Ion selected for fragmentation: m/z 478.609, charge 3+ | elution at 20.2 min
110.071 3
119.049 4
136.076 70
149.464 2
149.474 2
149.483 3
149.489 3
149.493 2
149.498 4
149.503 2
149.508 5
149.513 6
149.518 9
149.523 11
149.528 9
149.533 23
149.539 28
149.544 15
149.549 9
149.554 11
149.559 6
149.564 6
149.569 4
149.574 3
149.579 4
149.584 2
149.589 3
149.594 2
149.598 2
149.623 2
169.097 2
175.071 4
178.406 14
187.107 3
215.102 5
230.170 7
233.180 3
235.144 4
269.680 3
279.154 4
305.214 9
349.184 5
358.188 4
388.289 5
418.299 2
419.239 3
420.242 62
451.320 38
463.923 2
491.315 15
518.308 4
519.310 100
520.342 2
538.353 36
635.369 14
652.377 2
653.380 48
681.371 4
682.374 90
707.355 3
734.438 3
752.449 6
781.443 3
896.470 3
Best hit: [+304.2071]-DVYVDSK[+304.2071] - 99%
PTMs: a TMTpro tag on the N-terminus and a TMTpro tag on K7; Elemental formula: C52[13C]14H106N10[15N]4O20; Theoretical neutral mass: 1432.8059 Da; Explained intensity: 66%; From protein: NADH dehydrogenase [ubiquinone] 1 alpha subcomplex assembly factor 4 (NDUFAF4, Q9P032); Residues: 67-73
Peak identities:
y1 +K[+304.2071]: 451.320
y2 +S: 538.353
y2²⁺: 269.680
y3 +D: 653.380
y4 +V: 752.449
b1 +[+304.2071]-D: 420.242
b2 +V: 519.310
b3 +Y: 682.374
b4 +V: 781.443
b5 +D: 896.470
y2-H2O: 520.342
y3-H2O: 635.369
y4-H2O: 734.438
a2: 491.315
int. VD-CO: 187.107
int. VD: 215.102
immonium Y: 136.076
tag ion: 305.214

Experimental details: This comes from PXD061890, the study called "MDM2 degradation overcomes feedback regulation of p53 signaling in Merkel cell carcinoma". Organism: Homo sapiens. Enzyme used for proteolysis: trypsin. Instrument: Orbitrap Fusion Lumos, HCD.